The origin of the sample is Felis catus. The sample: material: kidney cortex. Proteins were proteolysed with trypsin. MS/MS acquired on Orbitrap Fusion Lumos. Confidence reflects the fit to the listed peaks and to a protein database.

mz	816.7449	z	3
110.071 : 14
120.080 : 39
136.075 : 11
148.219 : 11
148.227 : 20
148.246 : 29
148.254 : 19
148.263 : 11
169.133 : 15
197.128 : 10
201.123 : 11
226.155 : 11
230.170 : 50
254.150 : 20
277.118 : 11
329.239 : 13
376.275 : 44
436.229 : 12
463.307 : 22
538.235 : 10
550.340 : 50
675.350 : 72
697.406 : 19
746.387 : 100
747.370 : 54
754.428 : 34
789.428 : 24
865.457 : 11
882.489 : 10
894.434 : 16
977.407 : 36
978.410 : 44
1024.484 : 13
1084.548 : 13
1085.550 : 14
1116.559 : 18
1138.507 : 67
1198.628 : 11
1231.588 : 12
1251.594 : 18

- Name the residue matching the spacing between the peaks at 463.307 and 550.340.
  Spacing 87.033 -> serine (S), residue mass 87.032.

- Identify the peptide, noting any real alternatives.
  (tmt)-VSESDFEDLLSDQGFSSK(tmt) (confidence 99%)

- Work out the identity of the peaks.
    1138.507 b8
  747.370 b5
  550.340 y3
  230.170 whole tag
  376.275 y1
  120.080 F immonium
  754.428 y5
  463.307 y2
  697.406 y4
  1251.594 b9
  894.434 b6
  1085.550 y8 13C
  1084.548 y8
  329.239 b1
  201.123 internal LS
  277.118 internal FE
  865.457 y6-NH3
  882.489 y6

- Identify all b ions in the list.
  b1, b5, b6, b8 and b9.

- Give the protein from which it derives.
  Cyclin G associated kinase (GAK, A0ABI7VUM1), residues 1170 to 1187.